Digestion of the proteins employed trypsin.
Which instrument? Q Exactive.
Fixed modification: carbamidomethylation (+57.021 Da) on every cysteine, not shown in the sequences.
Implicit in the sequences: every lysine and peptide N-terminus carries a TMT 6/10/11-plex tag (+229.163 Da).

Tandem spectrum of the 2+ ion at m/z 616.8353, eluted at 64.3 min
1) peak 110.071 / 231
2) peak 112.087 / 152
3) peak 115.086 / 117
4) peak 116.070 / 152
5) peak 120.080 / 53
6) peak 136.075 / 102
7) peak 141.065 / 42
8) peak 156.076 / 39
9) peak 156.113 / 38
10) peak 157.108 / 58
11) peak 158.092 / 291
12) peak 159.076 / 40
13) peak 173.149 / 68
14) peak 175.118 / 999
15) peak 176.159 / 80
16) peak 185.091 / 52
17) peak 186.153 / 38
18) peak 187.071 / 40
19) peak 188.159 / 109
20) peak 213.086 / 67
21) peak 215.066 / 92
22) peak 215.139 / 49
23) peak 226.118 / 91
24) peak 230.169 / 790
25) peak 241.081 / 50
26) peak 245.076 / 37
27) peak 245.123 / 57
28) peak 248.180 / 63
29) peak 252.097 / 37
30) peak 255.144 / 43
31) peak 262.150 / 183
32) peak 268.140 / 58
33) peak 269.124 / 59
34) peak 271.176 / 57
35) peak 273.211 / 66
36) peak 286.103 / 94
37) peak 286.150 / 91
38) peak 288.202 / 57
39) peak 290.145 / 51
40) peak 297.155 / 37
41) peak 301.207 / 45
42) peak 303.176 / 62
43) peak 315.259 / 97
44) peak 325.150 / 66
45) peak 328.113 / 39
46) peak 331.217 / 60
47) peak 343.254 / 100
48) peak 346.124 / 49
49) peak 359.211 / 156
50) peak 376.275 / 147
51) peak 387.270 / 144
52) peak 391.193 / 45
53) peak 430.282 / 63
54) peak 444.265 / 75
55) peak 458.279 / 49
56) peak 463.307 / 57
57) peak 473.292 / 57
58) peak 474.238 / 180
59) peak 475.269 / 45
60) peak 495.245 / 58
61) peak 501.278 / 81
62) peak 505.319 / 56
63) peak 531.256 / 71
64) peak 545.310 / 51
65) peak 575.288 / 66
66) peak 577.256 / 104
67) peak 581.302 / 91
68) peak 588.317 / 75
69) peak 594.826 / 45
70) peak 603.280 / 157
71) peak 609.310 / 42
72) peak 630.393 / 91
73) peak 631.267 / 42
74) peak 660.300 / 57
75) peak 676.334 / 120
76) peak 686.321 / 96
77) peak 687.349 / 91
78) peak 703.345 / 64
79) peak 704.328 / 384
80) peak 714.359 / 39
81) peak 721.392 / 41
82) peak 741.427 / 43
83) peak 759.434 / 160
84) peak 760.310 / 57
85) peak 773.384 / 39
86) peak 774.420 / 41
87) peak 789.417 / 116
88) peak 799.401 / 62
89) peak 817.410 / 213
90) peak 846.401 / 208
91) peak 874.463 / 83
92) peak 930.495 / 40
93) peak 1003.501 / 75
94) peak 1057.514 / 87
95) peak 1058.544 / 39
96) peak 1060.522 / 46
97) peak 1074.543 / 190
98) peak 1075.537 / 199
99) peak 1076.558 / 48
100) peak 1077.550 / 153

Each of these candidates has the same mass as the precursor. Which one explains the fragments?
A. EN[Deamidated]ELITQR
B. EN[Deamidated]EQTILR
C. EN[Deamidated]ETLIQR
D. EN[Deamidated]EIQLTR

C. The number of matched b and y ions is 10 for A, 9 for B, 12 for C and 8 for D.

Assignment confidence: very strong
Matched peaks:
- 112.087: imm(R-17)
- 157.108: y1-18
- 158.092: y1-17
- 175.118: y1
- 230.169: tag ion
- 286.150: y2-17
- 303.176: y2
- 328.113: int(N[Deamidated]ET-18)
- 331.217: a1
- 346.124: int(N[Deamidated]ET)
- 359.211: b1
- 474.238: b2
- 575.288: a3
- 603.280: b3
- 630.393: y5
- 676.334: a4
- 686.321: b4-18
- 704.328: b4
- 741.427: y6-18
- 759.434: y6
- 789.417: a5
- 799.401: b5-18
- 817.410: b5
- 874.463: y7
- 930.495: b6
- 1058.544: b7